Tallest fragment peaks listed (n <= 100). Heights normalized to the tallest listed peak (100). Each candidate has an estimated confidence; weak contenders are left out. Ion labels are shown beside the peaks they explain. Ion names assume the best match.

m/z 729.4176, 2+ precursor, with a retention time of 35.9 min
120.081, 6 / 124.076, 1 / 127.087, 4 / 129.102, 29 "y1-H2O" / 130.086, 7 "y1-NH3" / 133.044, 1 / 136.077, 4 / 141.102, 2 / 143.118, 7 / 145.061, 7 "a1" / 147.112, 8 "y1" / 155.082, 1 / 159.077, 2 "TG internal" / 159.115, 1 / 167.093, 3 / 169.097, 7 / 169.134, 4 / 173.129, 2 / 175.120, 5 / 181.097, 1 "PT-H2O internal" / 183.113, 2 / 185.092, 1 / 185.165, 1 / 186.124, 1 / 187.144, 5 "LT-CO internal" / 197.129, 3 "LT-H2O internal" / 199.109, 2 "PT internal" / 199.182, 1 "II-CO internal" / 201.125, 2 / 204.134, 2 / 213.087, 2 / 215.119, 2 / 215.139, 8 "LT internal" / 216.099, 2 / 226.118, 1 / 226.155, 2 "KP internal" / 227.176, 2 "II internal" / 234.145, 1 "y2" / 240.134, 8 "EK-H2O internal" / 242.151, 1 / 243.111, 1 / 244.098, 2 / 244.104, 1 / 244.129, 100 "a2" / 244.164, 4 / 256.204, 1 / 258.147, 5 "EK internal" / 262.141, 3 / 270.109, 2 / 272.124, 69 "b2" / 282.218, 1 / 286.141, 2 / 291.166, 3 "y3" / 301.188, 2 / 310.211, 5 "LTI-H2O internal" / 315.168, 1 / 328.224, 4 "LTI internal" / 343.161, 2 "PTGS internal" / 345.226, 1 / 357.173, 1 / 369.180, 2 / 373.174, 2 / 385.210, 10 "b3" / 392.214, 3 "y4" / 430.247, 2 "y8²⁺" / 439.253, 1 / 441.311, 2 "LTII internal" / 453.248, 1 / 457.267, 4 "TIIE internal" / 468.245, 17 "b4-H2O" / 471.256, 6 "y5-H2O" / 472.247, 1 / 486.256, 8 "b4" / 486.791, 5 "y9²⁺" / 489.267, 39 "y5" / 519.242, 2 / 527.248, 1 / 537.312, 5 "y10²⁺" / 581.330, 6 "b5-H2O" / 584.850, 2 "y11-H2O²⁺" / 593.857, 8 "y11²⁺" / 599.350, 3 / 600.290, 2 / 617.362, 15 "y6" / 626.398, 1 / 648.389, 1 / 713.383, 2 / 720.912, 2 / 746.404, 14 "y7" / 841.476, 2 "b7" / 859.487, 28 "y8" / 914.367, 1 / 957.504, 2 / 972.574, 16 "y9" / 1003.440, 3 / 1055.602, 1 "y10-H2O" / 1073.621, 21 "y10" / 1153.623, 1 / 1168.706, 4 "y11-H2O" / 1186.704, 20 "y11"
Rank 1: D(cam)VLTIIEKPTGSK, low or (cam)-DVLTIIEKPTGSK, very low
The site of the modification is ambiguous.
Precursor neutral mass: 1456.821 Da

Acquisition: Proteins were subjected to digestion with trypsin. The instrument was Q Exactive HF, and the fragmentation method was HCD.